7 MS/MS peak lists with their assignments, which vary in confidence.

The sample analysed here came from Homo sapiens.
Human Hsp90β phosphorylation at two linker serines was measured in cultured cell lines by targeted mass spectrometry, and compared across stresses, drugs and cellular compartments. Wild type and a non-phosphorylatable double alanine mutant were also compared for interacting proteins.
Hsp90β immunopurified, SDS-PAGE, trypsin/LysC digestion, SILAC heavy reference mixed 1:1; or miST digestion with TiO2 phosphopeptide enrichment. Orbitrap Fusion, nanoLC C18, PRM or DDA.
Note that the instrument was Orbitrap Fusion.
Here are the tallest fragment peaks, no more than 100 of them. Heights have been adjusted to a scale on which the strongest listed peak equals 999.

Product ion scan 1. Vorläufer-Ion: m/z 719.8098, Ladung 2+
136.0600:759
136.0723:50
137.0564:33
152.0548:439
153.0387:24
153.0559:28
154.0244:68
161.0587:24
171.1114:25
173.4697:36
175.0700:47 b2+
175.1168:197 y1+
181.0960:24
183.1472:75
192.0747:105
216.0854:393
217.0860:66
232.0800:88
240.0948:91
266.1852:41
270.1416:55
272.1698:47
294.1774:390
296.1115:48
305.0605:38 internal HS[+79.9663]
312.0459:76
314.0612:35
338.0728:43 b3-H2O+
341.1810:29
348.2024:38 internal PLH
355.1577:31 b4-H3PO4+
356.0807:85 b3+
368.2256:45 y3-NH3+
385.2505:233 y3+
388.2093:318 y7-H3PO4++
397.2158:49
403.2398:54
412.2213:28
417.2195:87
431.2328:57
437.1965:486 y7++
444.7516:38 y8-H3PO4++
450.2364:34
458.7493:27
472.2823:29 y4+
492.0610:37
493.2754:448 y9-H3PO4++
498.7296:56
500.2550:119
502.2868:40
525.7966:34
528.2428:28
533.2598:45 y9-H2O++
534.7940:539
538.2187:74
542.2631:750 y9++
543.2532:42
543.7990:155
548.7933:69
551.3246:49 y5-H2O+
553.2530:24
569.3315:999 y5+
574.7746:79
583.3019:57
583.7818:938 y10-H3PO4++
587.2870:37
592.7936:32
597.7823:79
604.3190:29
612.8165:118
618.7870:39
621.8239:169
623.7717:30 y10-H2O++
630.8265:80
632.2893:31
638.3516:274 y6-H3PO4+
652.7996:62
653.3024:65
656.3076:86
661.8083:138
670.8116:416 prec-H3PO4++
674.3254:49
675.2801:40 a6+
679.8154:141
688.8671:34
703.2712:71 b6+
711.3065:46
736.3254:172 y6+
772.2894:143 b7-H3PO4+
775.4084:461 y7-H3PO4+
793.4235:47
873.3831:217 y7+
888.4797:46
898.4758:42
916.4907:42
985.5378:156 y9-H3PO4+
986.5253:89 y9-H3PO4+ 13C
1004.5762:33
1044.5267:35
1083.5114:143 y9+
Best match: SST[+79.9663]PLHS[+79.9663]PSPIR
Estimated confidence: low, 50%
Next best: S[+79.9663]STPLHS[+79.9663]PSPIR - very low, 30%; SS[+79.9663]TPLHS[+79.9663]PSPIR - very low, 15%
The site of the modification is ambiguous.

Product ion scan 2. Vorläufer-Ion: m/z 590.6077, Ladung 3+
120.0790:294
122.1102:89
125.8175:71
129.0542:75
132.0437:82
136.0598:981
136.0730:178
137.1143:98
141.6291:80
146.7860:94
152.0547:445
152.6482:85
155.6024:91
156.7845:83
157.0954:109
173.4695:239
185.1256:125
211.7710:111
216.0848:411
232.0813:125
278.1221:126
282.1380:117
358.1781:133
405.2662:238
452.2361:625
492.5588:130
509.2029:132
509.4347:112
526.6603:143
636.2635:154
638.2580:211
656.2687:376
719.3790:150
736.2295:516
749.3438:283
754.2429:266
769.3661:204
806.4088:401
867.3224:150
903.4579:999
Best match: no confident match

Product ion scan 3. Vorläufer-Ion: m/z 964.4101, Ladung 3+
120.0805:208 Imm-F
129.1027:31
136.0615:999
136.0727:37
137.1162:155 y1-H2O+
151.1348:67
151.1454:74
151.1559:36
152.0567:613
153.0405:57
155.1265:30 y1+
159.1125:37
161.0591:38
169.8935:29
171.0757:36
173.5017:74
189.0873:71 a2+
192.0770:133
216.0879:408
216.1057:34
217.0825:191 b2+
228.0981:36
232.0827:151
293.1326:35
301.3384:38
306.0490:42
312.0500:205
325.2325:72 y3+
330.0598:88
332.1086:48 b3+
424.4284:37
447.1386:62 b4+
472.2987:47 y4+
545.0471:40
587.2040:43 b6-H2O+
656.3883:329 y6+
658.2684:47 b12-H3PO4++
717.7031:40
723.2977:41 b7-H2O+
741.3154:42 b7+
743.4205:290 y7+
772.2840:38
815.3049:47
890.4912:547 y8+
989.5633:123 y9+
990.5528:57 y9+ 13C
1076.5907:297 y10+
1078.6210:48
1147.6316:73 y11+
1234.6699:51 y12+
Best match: SEDDSAK[+8.0142]FDS[+79.9663]NEEDSASVFSPSFGLK[+8.0142]
Estimated confidence: low, 55%
Next best: SEDDS[+79.9663]AK[+8.0142]FDSNEEDSASVFSPSFGLK[+8.0142] - low, 40%
The site of the modification is ambiguous.

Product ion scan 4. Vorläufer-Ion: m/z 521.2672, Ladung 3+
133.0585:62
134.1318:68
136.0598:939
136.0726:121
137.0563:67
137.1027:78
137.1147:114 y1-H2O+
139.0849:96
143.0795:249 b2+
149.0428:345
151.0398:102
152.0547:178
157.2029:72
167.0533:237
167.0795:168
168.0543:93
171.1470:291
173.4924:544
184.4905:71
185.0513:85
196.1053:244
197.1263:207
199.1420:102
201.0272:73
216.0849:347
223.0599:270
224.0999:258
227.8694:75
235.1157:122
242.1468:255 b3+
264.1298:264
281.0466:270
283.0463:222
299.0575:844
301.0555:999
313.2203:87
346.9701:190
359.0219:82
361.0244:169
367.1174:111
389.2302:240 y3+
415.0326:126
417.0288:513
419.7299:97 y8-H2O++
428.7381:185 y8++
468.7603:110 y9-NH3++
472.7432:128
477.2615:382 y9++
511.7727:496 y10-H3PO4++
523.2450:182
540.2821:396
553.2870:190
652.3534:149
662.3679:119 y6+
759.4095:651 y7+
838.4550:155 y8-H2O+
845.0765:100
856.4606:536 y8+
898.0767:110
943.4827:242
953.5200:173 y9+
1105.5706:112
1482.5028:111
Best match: AAVVTS[+79.9663]PPPTTAPHK[+8.0142]
Estimated confidence: high, 98%

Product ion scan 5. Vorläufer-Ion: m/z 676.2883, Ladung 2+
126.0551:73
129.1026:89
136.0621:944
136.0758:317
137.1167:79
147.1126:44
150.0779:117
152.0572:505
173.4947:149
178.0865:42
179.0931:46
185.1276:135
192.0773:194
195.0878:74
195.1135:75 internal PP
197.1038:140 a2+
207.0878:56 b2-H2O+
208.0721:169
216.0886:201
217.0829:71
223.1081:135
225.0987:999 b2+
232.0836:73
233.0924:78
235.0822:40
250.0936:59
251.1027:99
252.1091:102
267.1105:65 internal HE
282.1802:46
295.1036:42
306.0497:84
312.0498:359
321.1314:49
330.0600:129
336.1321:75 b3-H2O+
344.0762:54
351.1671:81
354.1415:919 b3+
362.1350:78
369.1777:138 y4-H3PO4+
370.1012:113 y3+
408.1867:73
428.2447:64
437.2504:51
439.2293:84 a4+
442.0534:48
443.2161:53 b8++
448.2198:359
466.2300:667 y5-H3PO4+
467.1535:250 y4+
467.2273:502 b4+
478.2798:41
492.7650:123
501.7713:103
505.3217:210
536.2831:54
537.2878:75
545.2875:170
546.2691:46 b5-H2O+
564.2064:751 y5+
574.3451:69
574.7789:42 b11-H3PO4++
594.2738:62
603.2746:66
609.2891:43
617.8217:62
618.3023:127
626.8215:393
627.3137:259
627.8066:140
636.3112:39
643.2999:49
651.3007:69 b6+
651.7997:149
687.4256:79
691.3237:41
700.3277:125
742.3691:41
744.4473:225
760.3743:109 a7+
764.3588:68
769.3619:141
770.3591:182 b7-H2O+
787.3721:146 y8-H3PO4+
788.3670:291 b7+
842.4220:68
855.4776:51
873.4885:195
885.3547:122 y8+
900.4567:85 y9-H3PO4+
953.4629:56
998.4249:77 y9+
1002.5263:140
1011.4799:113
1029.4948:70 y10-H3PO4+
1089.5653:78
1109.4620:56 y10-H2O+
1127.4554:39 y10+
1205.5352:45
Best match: SHELPSHPPPS[+79.9663]S
Estimated confidence: fairly high, 95%

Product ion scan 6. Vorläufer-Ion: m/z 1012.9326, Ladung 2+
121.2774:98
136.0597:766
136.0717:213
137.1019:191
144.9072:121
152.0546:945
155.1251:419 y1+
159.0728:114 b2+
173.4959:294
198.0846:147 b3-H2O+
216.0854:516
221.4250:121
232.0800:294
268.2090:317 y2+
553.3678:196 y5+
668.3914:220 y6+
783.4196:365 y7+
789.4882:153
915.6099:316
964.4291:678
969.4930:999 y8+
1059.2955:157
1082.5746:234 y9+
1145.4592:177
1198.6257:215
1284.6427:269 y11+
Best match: GTGQS[+79.9663]DDSDIWDDTALIK[+8.0142]
Estimated confidence: medium, 80%
Next best: GTGQSDDS[+79.9663]DIWDDTALIK[+8.0142] - very low, 10%
The site of the modification is ambiguous.

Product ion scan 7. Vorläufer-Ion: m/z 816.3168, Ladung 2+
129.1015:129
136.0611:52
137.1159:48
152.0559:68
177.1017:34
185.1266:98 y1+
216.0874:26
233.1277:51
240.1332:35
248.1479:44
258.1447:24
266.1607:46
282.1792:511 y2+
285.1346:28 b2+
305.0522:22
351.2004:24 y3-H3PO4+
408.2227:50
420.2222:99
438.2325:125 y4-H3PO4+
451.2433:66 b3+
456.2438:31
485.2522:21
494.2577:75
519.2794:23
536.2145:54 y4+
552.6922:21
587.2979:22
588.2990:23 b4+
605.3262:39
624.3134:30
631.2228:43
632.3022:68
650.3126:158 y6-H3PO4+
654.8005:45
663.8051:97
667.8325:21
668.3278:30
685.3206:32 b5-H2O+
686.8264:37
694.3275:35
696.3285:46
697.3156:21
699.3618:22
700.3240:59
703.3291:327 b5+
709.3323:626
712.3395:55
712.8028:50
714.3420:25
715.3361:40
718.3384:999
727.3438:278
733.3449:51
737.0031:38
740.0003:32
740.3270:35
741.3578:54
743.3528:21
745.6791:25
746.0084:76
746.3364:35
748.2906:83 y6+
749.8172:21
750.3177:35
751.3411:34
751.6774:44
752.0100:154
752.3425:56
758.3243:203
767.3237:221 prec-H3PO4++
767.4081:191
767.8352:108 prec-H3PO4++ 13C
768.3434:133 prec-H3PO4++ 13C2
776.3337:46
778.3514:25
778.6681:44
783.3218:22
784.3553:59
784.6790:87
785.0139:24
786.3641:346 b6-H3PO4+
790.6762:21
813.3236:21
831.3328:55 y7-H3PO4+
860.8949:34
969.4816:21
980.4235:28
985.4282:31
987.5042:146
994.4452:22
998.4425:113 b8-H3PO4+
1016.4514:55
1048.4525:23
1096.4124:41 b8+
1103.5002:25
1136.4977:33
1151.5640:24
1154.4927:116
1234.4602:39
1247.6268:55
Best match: HFR[+10.0083]HDT[+79.9663]PDSS[+79.9663]PR[+10.0083]
Estimated confidence: fairly high, 95%